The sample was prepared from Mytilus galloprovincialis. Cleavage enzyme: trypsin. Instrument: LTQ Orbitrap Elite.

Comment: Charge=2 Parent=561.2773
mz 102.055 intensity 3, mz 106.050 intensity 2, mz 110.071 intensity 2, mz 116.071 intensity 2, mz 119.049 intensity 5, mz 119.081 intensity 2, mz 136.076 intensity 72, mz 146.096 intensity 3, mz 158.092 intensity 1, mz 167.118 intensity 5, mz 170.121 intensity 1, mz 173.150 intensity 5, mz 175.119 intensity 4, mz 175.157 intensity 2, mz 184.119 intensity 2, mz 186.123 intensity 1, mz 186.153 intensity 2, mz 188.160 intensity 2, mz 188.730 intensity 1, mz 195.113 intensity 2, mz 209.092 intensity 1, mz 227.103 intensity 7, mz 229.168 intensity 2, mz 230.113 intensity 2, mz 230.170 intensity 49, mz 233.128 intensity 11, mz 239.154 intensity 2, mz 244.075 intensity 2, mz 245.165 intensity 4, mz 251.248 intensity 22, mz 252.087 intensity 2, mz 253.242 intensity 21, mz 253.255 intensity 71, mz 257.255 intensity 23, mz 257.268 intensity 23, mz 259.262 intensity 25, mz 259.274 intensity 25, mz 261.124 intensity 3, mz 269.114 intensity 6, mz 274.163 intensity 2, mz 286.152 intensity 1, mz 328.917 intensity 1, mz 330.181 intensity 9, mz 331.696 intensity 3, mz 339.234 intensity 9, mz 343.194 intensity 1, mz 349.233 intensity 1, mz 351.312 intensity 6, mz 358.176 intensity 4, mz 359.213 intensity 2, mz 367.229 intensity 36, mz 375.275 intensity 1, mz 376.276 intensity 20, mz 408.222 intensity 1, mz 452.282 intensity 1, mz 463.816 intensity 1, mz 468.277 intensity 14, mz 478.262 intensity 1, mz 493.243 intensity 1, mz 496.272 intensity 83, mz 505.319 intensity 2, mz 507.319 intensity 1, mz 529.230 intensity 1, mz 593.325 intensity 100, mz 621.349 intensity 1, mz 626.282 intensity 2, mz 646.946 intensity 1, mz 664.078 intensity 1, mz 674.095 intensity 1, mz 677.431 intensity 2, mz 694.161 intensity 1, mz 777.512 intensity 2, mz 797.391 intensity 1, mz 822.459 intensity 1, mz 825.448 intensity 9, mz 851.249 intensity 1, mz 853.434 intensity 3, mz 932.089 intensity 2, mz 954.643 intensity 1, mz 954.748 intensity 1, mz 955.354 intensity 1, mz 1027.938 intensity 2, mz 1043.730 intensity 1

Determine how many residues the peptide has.
7 residues.

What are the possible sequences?
[+229.1629]-HEPPYYS, probability 85%

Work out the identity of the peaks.
102.055 -> Imm-E, 106.050 -> y1, 110.071 -> Imm-H, 136.076 -> Imm-Y, 167.118 -> internal PP-CO, 195.113 -> internal PP, 209.092 -> internal EP-H2O, 227.103 -> internal EP, 230.170 -> whole tag, 233.128 -> internal PY-CO, 261.124 -> internal PY, 269.114 -> y2, 339.234 -> a1, 358.176 -> internal PPY, 367.229 -> b1, 468.277 -> a2, 478.262 -> b2-H2O, 496.272 -> b2, 529.230 -> y4, 593.325 -> b3, 626.282 -> y5, 825.448 -> a5, 853.434 -> b5